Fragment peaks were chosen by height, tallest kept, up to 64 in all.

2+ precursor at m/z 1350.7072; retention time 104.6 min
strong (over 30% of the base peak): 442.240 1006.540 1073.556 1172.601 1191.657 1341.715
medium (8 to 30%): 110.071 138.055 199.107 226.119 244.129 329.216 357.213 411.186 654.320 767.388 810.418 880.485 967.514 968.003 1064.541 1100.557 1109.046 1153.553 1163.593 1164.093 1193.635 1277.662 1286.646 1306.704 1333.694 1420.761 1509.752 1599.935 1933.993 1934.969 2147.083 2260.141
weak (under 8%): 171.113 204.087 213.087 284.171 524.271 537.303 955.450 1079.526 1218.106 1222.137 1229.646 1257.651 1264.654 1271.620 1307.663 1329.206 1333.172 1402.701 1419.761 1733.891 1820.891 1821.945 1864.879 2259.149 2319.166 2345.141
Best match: VSGLPTPDLSWQLDGKPVRPDSAHK, 0.99
Mods: none
Elemental formula: C120H190N34O37
Theoretical neutral mass: 2699.4031 Da
Error: -1.2 ppm
Explained intensity: 74%
Bond coverage: 16 of 24
Organism: Homo sapiens
Neutral mass: 2699.400 Da
Fragment assignments: y11 at 1191.657, y21++ at 1172.601, y4 at 442.240, parent-H2O++ at 1341.715, y9 at 1006.540, y19++ at 1073.556, y21-NH3++ at 1164.093, b3-H2O at 226.119, a4 at 329.216, b14 at 1509.752, b3 at 244.129, b24++ at 1277.662, b10 at 967.514, b8 at 767.388, internal-PTPD at 411.186, internal-PT at 199.107, y6 at 654.320, y19-H2O++ at 1064.541, b4 at 357.213, imm. H at 110.071, b9 at 880.485, y7 at 810.418, y21-H2O++ at 1163.593, b21 13C at 2260.141, y12 at 1306.704, y17 at 1933.993, b21 at 2259.149, y2 at 284.171, y23++ at 1257.651, b6-H2O at 537.303, y15 at 1733.891, internal-PD at 213.087, internal-PTPDL at 524.271, y13 at 1419.761, internal-GL at 171.113

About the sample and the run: Sample species: Homo sapiens. Recorded for this sample: material: cultured cells; method: SILAC triplex (light, medium, heavy), Q Exactive HCD DDA; mixed cell types: embryonic stem cells, embryonic stem cell-derived MSC, bone marrow-derived MSC; extract: nuclear protein fraction; fraction: 9. Protease used: trypsin. MS/MS fragmentation: HCD.